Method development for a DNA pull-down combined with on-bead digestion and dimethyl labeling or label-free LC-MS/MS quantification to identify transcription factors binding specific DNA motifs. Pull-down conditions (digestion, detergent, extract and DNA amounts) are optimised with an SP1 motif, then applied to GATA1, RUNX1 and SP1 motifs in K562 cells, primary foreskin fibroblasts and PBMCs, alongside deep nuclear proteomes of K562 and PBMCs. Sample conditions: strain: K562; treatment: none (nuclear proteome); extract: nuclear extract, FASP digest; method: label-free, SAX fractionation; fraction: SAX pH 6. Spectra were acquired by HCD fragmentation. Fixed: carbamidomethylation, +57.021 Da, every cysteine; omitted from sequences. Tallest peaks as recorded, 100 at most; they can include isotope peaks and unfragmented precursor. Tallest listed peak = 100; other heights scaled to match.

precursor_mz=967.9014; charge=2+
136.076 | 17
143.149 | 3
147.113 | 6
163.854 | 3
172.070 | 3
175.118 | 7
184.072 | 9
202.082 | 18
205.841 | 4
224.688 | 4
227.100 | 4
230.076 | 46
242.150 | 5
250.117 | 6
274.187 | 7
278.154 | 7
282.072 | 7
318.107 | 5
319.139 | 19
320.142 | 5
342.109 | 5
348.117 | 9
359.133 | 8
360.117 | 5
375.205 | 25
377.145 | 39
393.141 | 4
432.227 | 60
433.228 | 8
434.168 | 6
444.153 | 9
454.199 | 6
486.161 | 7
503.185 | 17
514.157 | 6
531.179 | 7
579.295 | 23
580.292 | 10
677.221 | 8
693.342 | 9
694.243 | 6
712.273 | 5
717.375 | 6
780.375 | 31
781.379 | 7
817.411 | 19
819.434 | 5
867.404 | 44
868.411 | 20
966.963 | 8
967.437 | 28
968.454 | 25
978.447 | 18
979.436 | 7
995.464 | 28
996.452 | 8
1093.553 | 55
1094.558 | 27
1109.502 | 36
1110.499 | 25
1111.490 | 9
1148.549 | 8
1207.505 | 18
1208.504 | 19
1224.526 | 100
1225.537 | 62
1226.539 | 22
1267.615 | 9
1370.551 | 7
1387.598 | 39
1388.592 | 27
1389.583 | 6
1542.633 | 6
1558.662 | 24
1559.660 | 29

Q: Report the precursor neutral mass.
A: With 1.00728 as the proton mass, (m/z − 1.00728) × 2 = 1933.788 Da.

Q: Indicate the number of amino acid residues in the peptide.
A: The peptide has 17 residues.

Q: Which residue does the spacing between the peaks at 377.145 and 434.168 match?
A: With a residue mass of 57.021, glycine (G) matches the gap of 57.023.

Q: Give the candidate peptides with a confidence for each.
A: NDFGNYN(deam)NQSSNFGPMK (strong); else NDFGNYNN(deam)QSSNFGPMK (very weak)
Positional isomers that this scan does not fully resolve.

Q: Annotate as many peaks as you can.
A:
m/z 147.113: y1
m/z 278.154: y2
m/z 375.205: y3
m/z 432.227: y4
m/z 579.295: y5
m/z 693.342: y6
m/z 780.375: y7
m/z 867.404: y8
m/z 995.464: y9
m/z 1109.502: y10
m/z 1224.526: y11
m/z 1387.598: y12
m/z 1558.662: y14
m/z 230.076: b2
m/z 377.145: b3
m/z 434.168: b4
m/z 978.447: y9-NH3
m/z 1207.505: y11-NH3
m/z 359.133: b3-H2O
m/z 360.117: b3-NH3
m/z 531.179: b5-NH3
m/z 694.243: b6-NH3
m/z 202.082: a2
m/z 172.070: internal GN
m/z 319.139: internal FGN
m/z 393.141: internal NYN(deam)
m/z 136.076: imm. Y
m/z 320.142: internal FGN isotope
m/z 433.228: y4 isotope
m/z 781.379: y7 isotope
m/z 868.411: y8 isotope
m/z 1110.499: y10 isotope
m/z 1208.504: y11-NH3 isotope
m/z 1225.537: y11 isotope
m/z 1226.539: y11 2nd isotope
m/z 1388.592: y12 isotope
m/z 1389.583: y12 2nd isotope
m/z 1559.660: y14 isotope

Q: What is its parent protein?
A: Heterogeneous nuclear ribonucleoprotein A1 (HNRNPA1, P09651), residues 313 to 329; the same sequence is also encoded elsewhere (other genes: 2).